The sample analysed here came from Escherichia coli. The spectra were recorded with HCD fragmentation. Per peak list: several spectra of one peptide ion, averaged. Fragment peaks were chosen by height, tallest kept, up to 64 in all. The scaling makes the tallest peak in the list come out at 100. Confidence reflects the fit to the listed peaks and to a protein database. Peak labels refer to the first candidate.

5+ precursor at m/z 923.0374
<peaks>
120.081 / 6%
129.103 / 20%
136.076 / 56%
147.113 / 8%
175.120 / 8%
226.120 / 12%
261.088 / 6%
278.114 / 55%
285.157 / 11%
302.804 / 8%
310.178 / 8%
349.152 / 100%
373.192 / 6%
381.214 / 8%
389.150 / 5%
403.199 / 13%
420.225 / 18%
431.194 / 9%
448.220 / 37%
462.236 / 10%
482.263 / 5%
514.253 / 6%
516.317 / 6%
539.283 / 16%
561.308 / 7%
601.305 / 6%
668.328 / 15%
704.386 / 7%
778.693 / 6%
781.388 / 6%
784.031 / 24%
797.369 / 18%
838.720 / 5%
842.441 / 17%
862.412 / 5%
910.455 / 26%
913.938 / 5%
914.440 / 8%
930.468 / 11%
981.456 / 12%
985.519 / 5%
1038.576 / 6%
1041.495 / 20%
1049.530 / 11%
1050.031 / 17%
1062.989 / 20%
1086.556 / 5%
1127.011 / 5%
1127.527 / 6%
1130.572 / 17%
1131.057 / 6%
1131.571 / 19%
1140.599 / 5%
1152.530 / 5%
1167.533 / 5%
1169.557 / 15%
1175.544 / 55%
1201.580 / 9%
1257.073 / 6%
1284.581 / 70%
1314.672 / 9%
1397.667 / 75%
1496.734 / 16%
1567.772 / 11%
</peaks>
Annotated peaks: 120.081 (Imm-F), 136.076 (Imm-Y), 175.120 (y1), 349.152 (QYG internal), 389.150 (C(+57.02)DL internal), 516.317 (y4), 781.388 (y13(2+)), 784.031 (y20(3+)), 862.412 (y7), 981.456 (y17(2+)), 1050.031 (b19(2+)), 1062.989 (y18(2+)), 1127.011 (y19(2+)), 1127.527 (y19(2+) 13C), 1175.544 (y20(2+)), 1257.073 (y21(2+))
Best match: VKPIRDEN(+0.98)GLAVDFEIDGEYPQYGNNDERVDSIAC(+57.02)DLVER, strong, 90%
Formula: C197H304N54O72S
Theoretical neutral mass: 4610.1507 Da
Bonds covered: 9 of 39
Source protein: PFL-like enzyme TdcE (tdcE, P42632)
Organism: Escherichia coli